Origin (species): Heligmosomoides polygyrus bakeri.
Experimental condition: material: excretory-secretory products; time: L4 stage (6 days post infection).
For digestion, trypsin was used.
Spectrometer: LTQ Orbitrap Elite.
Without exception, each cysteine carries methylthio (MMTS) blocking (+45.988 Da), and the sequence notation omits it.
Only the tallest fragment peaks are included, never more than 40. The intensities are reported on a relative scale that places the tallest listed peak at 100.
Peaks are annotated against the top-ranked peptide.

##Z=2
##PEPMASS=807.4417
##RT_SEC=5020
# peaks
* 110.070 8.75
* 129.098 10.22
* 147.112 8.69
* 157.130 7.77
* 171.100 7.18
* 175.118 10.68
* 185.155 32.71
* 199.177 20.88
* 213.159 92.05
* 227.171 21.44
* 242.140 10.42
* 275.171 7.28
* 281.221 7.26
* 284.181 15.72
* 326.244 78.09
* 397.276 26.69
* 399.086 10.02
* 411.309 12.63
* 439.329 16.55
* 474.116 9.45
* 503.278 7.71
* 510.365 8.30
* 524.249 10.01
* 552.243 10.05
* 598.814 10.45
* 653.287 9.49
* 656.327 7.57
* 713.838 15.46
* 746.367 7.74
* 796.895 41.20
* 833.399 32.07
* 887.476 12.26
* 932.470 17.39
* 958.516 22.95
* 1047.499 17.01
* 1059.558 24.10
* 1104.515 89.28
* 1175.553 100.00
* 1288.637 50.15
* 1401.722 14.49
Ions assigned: 147.112: y1; 213.159: b2; 275.171: y2; 326.244: b3; 439.329: b4; 503.278: y4; 510.365: b5; 524.249: y9++; 746.367: y6; 833.399: y7; 932.470: y8; 1047.499: y9; 1104.515: y10; 1175.553: y11; 1288.637: y12; 1401.722: y13
Candidates, best first:
1) VLIIAGDVSNEEVQK - very high
Modifications: none
Error: +1.0 ppm
Intensity explained: 60%
Backbone bonds with an ion: 11 of 14
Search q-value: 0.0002
Protein: SDR family NAD(P)-dependent oxidoreductase (HPBE_LOCUS23485, A0A183GLB6)
Protein positions: 60-74
Precursor neutral mass: 1612.869 Da
Residues whose order the peaks leave open: V1-L2, N10-E11, E12-V13